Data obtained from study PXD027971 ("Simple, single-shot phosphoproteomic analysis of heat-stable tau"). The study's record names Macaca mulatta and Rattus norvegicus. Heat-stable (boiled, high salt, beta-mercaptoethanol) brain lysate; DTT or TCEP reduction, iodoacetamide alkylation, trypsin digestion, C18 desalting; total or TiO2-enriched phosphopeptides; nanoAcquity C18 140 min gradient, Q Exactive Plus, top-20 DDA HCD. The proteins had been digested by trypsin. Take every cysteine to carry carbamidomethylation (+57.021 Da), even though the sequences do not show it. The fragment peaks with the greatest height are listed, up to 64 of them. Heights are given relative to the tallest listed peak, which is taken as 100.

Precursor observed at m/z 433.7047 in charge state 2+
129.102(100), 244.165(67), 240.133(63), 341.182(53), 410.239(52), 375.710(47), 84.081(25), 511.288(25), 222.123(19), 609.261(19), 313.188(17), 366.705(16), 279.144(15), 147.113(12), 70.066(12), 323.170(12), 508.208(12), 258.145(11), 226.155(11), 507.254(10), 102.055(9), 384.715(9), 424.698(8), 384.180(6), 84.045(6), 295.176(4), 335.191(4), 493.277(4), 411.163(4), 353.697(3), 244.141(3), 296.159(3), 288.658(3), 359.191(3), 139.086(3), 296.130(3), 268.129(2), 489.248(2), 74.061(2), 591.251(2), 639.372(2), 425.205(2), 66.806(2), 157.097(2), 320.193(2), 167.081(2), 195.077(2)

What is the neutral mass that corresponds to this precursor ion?
Neutral mass = 2 × (m/z − 1.00728) = 865.395 Da.

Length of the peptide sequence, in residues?
A total of 7 residues.

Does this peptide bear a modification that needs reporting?
Yes. To report: phosphorylation on S5.

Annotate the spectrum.
y1 +K 147.113 | y2 +P 244.165 | y3 +S[+79.9663] 411.163 | y5 +TP 609.261 | b2 +EK 258.145 | b3 +T 359.191 | y1-H2O 129.102 | y2-H2O 226.155 | y3-H3PO4 313.188 | y4-H3PO4 410.239 | y5-H3PO4 511.288 | y5-H2O 591.251 | y5-H2O 2+ 296.130 | y6-H3PO4 2+ 320.193 | b2-H2O 240.133 | b3-H2O 341.182 | a1 102.055 | precursor-H3PO4 2+ 384.715 | precursor-H2O 2+ 424.698 | Imm-P 70.066 | Imm-T 74.061 | Imm-E-H2O 84.045 | Imm-K-NH3 84.081

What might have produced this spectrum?
EKTPS[+79.9663]PK, 0.99